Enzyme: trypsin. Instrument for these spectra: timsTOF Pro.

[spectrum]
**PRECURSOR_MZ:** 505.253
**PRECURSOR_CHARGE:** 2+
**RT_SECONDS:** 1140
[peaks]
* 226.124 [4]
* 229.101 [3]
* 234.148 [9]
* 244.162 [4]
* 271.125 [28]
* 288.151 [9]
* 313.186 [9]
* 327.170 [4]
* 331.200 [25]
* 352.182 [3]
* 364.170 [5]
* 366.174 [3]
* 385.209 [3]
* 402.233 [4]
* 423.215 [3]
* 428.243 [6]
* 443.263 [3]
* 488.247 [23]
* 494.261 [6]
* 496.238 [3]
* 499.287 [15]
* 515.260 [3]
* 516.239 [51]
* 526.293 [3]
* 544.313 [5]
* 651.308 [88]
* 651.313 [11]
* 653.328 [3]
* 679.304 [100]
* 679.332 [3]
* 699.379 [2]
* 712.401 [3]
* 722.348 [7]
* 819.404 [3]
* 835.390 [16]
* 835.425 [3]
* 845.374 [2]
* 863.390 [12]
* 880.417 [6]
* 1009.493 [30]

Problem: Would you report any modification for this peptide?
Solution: Negative.

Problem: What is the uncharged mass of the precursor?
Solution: 1008.491 Da, obtained as 2 × (m/z − 1.00728).

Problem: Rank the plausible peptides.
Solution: MRPMYPSK (99%)

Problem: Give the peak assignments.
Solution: 229.101 is int(PM) | 234.148 is y2 | 271.125 is b2-NH3 | 288.151 is b2 | 313.186 is y3-H2O | 331.200 is y3 | 385.209 is b3 | 488.247 is a4 | 494.261 is y4 | 496.238 is prec-H2O^2+ | 516.239 is b4 | 651.313 is a5 | 679.304 is b5 | 722.348 is y6 | 845.374 is b7-H2O | 863.390 is b7 | 1009.493 is prec

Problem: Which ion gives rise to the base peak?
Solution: The signal at m/z 679.304 corresponds to b5, namely the first 5 residues (MRPMY), charge 1+.

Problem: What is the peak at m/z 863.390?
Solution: You are looking at b7 at m/z 863.390, which corresponds to the first 7 residues (MRPMYPS), charge 1+.